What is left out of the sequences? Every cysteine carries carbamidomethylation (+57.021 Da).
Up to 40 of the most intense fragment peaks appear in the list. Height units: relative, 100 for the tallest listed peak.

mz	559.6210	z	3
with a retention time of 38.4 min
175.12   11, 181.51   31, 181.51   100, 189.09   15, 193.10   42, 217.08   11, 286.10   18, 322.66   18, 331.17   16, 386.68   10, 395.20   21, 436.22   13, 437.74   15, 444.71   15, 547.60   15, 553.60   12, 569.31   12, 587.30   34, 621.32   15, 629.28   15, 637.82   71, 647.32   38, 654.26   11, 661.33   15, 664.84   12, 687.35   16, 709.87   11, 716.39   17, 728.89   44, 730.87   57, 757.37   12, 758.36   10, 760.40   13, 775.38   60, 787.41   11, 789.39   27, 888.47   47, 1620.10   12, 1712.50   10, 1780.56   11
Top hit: GYKSPQQLQEELEK
How sure: 99%
PTMs: none | Theoretical neutral mass: 1675.8417 Da | Mass error: -0.3 ppm | Matched intensity: 43% | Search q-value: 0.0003 | Source protein: Uncharacterized protein (CHLRE_16g663150v5, A8J8T6) | Protein positions: 195-208 | Organism: Chlamydomonas reinhardtii | Observed mass: 1675.841 Da | Residues whose order the peaks leave open: G1-Y2, P5-Q6, E10-K14
Assigned peaks: 193.10 = a2, 322.66 = b6-NH3^2, 331.17 = b6^2, 386.68 = b7-NH3^2, 395.20 = b7^2, 436.22 = b4, 621.32 = y10^2, 647.32 = y5, 661.33 = b6, 664.84 = y11^2, 728.89 = y12^2, 757.37 = y6-H2O, 758.36 = y6-NH3, 775.38 = y6, 789.39 = b7, 888.47 = y7

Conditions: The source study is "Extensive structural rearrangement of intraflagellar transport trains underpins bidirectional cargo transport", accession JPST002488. The sample derives from Chlamydomonas reinhardtii. Recorded for this sample: strain: CC-4422 (dhc1b-3, mt+); genotype: dhc1b-3 temperature-sensitive dynein-2 heavy chain mutant; material: cilia; treatment: 34 °C for 10 hours, in situ DSSO cross-linking; medium: Tris-acetate-phosphate (TAP); extract: DSSO cross-linked peptides, size exclusion chromatography fraction; fraction: SEC B12. Cleaved with trypsin. Mass spectrometer: Orbitrap Eclipse.